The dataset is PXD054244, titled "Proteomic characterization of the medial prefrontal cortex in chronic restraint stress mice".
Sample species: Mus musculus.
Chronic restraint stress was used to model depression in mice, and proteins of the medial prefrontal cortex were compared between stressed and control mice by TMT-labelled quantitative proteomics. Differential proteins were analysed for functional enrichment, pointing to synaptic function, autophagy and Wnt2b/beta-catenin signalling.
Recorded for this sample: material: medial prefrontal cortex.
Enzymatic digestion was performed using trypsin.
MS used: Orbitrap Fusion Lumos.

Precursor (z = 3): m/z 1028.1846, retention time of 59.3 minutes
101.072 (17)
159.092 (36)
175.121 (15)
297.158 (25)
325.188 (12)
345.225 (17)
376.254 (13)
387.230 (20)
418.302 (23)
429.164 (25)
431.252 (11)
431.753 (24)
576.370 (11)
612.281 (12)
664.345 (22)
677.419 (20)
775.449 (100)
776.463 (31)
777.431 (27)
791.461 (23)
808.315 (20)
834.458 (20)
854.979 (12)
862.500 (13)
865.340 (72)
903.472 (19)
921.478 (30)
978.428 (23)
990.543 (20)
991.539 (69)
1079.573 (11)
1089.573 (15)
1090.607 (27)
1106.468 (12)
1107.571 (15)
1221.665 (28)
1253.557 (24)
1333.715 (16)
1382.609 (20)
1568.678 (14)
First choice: (tmtpro)-AC(cam)QLGSWPTDDLTGC(cam)DLIPVQYLR, 90%
PTMs: a TMTpro tag on the N-terminus, carbamidomethylation on C2 and carbamidomethylation on C15
Formula: C129[13C]7H213N33[15N]2O42S2
Backbone bonds with an ion: 9 of 23
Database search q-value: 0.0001
From protein: Metabotropic glutamate receptor 5 (Grm5, Q3UVX5)
Neutral mass: 3081.532 Da
Order not fixed by the main ion series: C2-Q3, P8-T13, G14-I18, P19-L23
Labelled peaks: y_1 at 175.12 | y_6 at 775.45 | y_11 at 1333.72 | b_1 at 376.25 | b_3 at 664.35 | b_4 at 777.43 | b_5 at 834.46 | b_6 at 921.48 | b_7 at 1107.57 | b_6-H2O at 903.47 | b_7-H2O at 1089.57 | a_7 at 1079.57 | int. PVQ at 325.19 | int. PTDD at 429.16 | immonium Q at 101.07 | immonium W at 159.09